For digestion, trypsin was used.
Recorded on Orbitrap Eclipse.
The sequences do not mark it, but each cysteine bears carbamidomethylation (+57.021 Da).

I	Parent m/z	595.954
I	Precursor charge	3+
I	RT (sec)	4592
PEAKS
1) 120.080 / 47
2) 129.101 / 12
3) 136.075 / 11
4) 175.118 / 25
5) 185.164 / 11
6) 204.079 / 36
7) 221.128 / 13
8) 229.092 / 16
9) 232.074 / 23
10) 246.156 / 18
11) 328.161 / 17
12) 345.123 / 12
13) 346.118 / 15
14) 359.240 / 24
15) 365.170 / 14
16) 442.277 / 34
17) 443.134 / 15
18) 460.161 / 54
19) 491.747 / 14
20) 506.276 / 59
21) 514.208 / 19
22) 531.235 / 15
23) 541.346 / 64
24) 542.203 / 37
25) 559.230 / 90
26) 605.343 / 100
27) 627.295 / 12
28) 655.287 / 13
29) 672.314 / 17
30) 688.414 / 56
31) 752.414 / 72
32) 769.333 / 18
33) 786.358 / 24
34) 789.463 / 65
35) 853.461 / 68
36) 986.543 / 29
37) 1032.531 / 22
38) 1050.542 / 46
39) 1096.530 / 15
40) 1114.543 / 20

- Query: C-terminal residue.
  Arginine, i.e. R.

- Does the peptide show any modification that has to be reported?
  Yes, this peptide carries oxidation on M9 and oxidation on M13.

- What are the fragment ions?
  175.12 = y1; 246.16 = y2; 359.24 = y3; 506.28 = y4; 605.34 = y5; 752.41 = y6; 853.46 = y7; 1114.54 = y10; 232.07 = b2; 346.12 = b3; 460.16 = b4; 559.23 = b5; 672.31 = b6; 786.36 = b8; 442.28 = y4-64; 541.35 = y5-64; 688.41 = y6-64; 789.46 = y7-64; 491.75 = y8-18(2+); 1050.54 = y10-64; 1096.53 = y10-18; 443.13 = b4-17; 542.20 = b5-17; 655.29 = b6-17; 769.33 = b8-17; 204.08 = a2; 531.24 = a5; 229.09 = NN internal; 328.16 = NNV internal; 120.08 = imm(F)

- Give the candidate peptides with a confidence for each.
  CANNVLGGM[Oxidation]TFVM[Oxidation]LAR (99%)

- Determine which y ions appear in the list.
  y1, y2, y3, y4, y5, y6, y7 and y10.

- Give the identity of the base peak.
  m/z 605.343 is y5: the last 5 residues (VMLAR), charge 1+.

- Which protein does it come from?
  Protein RETICULATA-RELATED 3 (KIW84_033874, A0A9D4XWY1, Pisum sativum), residues 287 to 302.